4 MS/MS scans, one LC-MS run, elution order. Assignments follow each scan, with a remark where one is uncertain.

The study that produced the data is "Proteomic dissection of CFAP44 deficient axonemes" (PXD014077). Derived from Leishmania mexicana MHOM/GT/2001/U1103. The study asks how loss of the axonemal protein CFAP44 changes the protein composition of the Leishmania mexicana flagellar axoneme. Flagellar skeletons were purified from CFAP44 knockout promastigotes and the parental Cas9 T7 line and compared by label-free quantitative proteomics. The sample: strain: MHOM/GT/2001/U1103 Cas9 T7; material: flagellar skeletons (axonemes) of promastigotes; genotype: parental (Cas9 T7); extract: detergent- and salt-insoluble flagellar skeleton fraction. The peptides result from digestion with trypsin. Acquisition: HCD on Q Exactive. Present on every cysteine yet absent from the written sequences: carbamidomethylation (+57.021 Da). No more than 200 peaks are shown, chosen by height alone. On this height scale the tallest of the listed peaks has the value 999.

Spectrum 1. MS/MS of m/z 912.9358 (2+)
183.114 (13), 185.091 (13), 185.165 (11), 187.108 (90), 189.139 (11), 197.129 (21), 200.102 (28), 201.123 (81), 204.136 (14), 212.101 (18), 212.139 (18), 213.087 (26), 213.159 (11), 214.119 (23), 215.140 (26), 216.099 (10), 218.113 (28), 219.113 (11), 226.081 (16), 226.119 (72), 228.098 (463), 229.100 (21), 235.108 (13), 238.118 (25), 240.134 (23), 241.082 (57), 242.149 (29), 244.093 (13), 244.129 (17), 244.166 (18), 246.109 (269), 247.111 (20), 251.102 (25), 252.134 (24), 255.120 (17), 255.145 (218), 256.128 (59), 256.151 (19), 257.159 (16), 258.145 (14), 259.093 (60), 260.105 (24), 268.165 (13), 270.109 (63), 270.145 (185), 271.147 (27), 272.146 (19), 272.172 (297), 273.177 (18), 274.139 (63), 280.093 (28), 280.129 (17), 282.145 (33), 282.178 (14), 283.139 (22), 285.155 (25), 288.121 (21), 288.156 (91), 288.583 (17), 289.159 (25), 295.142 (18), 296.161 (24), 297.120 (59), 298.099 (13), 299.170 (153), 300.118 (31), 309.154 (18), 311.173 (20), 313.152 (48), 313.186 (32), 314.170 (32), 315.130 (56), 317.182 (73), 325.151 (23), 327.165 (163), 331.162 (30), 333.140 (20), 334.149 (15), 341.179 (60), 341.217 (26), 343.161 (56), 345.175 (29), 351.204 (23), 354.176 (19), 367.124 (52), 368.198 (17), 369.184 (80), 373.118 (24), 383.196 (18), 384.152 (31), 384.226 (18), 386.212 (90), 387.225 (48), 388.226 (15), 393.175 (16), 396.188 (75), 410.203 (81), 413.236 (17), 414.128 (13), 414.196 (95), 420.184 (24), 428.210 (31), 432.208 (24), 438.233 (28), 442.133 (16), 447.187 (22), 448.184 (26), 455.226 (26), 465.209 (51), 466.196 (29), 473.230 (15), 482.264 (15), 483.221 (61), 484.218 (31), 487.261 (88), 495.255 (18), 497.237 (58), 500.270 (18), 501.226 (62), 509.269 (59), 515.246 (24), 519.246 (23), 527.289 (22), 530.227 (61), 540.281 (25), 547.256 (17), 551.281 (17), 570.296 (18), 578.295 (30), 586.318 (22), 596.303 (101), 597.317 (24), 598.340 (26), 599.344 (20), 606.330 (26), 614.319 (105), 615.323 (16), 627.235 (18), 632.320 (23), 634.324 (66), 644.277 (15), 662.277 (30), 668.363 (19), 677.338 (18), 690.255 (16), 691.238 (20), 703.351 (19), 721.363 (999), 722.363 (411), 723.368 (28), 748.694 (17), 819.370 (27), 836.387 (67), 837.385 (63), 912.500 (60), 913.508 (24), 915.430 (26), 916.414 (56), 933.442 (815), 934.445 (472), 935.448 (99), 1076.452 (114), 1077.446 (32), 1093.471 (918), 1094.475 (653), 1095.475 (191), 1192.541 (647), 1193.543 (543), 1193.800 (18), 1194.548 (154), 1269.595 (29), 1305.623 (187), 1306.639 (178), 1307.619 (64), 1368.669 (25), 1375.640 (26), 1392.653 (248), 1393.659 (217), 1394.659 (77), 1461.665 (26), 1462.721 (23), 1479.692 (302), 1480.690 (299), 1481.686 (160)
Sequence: unidentified
Part of the spectrum fits: TGSVSSLVCPDSFTNPR, 2+, precursor 912.43. Ions: b3 246.109, y2 272.172, b4 345.175, y3 386.212, b5 432.208, y4 487.261, b7 632.320, y6 721.363, y7 836.387, y8 933.442, y9 1093.471, y10 1192.541, y11 1305.623, y12 1392.653, y13 1479.692

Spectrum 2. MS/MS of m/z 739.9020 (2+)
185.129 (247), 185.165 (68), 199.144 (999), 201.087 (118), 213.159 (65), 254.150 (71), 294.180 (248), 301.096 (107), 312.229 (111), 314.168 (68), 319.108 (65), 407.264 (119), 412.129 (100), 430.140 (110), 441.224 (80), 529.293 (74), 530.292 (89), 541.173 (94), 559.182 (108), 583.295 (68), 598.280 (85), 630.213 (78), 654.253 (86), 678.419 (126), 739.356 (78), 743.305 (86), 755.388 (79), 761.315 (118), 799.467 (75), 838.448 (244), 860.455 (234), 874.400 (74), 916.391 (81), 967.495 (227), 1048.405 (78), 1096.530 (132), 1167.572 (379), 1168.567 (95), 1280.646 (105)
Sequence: no confident match

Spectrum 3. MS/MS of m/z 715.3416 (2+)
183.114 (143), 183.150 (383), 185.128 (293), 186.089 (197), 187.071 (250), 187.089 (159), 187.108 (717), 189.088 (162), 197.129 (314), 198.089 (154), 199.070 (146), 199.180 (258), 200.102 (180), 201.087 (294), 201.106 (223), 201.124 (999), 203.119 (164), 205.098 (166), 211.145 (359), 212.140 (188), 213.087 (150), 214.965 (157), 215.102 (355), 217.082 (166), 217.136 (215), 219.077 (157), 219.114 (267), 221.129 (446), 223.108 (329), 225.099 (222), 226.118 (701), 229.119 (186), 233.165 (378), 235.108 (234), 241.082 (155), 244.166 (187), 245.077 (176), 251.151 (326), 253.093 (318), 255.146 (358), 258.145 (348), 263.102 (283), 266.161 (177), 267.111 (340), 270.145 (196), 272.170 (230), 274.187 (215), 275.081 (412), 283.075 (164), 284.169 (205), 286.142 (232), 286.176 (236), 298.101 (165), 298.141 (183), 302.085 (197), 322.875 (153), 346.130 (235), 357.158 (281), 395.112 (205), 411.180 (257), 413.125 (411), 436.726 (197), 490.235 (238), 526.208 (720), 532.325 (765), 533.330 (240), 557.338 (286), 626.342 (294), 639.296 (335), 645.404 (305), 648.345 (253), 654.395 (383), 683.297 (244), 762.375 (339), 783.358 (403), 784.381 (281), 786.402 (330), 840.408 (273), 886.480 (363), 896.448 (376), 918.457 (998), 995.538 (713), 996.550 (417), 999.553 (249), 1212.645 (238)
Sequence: none found

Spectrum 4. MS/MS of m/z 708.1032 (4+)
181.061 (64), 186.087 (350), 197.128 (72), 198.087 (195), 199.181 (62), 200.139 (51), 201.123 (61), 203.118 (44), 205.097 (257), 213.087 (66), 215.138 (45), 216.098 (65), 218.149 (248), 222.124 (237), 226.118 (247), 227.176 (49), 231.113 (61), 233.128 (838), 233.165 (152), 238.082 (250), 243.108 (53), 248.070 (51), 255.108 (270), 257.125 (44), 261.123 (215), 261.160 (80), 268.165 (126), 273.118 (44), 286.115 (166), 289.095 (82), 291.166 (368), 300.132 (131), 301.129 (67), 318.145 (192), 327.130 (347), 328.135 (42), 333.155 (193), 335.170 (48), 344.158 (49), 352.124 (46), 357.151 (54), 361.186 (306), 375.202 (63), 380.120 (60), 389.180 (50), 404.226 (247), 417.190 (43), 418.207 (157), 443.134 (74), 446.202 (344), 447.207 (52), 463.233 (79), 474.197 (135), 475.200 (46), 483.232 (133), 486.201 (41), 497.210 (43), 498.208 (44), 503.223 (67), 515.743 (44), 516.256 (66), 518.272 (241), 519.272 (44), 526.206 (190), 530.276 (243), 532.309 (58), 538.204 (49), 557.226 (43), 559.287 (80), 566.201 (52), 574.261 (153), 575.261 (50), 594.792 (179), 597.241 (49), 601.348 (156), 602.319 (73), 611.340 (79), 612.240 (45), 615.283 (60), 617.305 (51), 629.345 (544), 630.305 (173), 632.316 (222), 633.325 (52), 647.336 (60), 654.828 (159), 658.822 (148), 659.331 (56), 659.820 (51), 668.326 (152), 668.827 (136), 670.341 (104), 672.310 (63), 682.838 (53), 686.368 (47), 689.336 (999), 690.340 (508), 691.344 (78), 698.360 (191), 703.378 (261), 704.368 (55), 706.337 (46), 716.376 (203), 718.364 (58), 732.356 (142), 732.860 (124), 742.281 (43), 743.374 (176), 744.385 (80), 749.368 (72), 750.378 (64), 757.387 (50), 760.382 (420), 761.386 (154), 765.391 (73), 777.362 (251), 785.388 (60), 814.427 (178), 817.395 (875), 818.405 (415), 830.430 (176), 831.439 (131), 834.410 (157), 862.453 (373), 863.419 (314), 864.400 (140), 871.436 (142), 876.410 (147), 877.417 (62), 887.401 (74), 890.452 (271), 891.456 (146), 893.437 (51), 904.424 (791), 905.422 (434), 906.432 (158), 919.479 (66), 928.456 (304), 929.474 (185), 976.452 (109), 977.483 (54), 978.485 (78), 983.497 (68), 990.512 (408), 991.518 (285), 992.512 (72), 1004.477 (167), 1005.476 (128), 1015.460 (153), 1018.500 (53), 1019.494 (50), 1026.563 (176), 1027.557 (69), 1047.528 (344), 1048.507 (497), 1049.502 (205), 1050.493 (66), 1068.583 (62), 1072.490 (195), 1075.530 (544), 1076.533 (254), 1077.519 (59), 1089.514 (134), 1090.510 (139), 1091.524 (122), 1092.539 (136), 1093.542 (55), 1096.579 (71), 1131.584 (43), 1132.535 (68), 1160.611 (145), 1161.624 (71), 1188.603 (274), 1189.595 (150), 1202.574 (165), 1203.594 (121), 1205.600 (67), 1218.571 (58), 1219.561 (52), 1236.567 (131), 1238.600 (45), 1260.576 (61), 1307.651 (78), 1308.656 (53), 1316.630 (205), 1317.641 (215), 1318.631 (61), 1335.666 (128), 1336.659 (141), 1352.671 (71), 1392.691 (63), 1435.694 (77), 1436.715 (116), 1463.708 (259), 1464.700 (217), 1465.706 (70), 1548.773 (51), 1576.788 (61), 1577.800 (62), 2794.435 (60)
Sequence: none found